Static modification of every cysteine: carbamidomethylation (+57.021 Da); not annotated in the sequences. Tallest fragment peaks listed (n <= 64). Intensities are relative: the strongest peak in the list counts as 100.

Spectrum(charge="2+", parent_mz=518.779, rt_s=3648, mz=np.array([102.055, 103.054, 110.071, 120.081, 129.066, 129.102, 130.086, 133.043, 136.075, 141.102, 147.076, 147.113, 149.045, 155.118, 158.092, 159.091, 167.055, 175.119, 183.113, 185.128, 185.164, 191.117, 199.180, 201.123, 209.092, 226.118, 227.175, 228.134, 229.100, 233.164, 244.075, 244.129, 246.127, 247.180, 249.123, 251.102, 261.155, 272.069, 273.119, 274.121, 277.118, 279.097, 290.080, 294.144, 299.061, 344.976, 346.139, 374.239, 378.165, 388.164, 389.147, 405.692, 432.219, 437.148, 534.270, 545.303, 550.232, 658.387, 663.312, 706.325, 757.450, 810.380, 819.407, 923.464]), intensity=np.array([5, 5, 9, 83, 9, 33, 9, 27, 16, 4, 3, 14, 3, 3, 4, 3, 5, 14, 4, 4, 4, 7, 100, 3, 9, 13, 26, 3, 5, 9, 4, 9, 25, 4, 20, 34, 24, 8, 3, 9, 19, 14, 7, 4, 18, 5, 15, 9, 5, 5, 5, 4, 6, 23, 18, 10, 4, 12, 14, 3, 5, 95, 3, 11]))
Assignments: 102.055 = imm. E, 120.081 = imm. F, 129.102 = y(1)-H2O+, 130.086 = y(1)-NH3+, 133.043 = imm. C(cam), 147.113 = y(1)+, 199.180 = a(2)+, 227.175 = b(2)+, 228.134 = LN internal, 244.129 = y(2)-NH3+, 246.127 = CL-CO internal, 249.123 = FE-CO internal, 261.155 = y(2)+, 272.069 = EC-H2O internal, 274.121 = CL internal, 277.118 = FE internal, 290.080 = EC internal, 374.239 = b(3)+, 388.164 = CLN internal, 405.692 = y(6)++, 437.148 = FEC internal, 534.270 = y(4)+, 550.232 = IFEC internal, 663.312 = b(5)+, 810.380 = y(6)+, 923.464 = y(7)+
Best hit: IIFECLNK (99%)
Elemental formula: C47H77N11O13S
Calculated mass: 1035.5423 Da
Explained intensity: 68%
Backbone bonds with an ion: 7 of 7
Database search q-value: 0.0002
Neutral mass: 1035.543 Da
Order not shown by the fragments: none

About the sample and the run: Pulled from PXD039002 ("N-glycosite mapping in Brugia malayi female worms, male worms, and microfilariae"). Biological source: Brugia malayi. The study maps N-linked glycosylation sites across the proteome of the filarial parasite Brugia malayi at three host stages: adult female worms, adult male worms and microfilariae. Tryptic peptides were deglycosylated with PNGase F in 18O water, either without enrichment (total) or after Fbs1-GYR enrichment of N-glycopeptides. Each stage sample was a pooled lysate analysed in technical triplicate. Sample conditions: material: microfilariae; time: microfilariae; treatment: PNGase F deglycosylation in 18O water; extract: total tryptic peptides (no enrichment). Proteolytic enzyme: trypsin. Spectra were recorded on Q Exactive using HCD fragmentation.